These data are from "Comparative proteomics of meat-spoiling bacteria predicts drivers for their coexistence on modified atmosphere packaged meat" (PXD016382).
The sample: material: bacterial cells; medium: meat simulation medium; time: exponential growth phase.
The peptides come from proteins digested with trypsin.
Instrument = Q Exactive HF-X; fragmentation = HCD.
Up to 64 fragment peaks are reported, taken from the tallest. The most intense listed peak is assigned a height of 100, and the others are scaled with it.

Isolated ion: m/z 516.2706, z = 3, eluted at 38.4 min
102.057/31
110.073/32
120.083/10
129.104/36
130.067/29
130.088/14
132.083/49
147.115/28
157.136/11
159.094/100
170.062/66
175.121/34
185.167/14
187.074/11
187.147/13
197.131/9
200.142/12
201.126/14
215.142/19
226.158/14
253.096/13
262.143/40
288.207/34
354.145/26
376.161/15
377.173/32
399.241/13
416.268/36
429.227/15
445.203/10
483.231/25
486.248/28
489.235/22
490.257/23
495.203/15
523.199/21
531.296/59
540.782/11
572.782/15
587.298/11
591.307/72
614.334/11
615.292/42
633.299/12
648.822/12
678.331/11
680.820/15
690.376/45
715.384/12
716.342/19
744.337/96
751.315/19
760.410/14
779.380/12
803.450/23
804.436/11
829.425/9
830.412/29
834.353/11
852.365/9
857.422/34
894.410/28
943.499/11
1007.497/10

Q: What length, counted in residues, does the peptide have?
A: Residue count: 14.

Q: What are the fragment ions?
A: b7 (744.337), y5 (591.307), y6 (690.376), b6 (615.292), y2 (262.143), y1-18 (129.104), b8 (857.422), y3 (377.173), immonium E (102.057), b5 (486.248), y1 (147.115), y4 (490.257), a7 (716.342), b4 (429.227), y1-17 (130.088), a6 (587.298), a8 (829.425)

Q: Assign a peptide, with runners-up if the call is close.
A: RGNTGEELVTLDDK
Confidence: near certain

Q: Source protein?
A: Phenylalanine--tRNA ligase beta subunit (pheT, A0AAW9K3W0, Carnobacterium maltaromaticum), residues 290 to 303.

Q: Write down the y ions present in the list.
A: y1, y2, y3, y4, y5 and y6.

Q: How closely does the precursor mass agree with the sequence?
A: Since the calculated m/z is 516.2618, the error works out to +17.1 ppm.